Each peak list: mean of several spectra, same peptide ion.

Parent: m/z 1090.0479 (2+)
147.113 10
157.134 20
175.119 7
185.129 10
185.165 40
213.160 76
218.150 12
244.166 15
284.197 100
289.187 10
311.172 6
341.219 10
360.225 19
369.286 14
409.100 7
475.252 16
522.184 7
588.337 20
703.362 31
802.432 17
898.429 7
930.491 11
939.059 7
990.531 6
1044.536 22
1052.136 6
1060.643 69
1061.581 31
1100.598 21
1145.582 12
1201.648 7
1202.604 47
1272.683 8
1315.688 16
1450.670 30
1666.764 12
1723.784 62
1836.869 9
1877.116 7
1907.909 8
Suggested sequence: LVAIGCFC(+57.02)IGTNQVDLDAAAK
Est. probability: 0.99
Chemical formula: C94H155N25O30S2
Calculated monoisotopic mass: 2178.0813 Da
Intensity explained: 59%
Protein match: D-3-phosphoglycerate dehydrogenase (serA, P0A9T0)
Protein's organism: Escherichia coli
Ions assigned: y1 147.113, y2 218.150, y3 289.187, y4 360.225, y5 475.252, y6 588.337, y7 703.362, y8 802.432, y9 930.491, y10 1044.536, y11 1145.582, y12 1202.604, y13 1315.688, b2 213.160, b3 284.197, a2 185.165, int(AI-CO) 157.134, int(AI) 185.129, int(VAIG) 341.219

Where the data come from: The material is from Escherichia coli. Ions fragmented via HCD.